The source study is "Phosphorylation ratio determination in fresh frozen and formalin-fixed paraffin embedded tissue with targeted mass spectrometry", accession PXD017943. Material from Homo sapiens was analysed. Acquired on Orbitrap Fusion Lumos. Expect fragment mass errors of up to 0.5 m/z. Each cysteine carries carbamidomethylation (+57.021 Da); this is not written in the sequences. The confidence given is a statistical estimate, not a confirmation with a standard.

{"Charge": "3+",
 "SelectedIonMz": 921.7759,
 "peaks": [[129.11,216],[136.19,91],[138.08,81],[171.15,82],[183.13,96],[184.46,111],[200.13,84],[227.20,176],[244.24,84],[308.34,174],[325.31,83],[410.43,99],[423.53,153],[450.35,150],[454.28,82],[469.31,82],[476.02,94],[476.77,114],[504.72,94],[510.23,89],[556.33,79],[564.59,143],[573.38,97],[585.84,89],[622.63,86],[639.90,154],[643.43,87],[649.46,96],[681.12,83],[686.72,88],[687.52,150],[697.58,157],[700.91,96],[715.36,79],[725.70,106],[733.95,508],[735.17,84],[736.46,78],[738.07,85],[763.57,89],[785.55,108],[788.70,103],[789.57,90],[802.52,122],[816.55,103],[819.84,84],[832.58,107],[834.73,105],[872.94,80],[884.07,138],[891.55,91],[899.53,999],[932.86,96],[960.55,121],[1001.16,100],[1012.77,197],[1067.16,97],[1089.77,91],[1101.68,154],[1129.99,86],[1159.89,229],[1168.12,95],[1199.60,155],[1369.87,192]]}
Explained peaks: no assignments
Putative IDs: not identified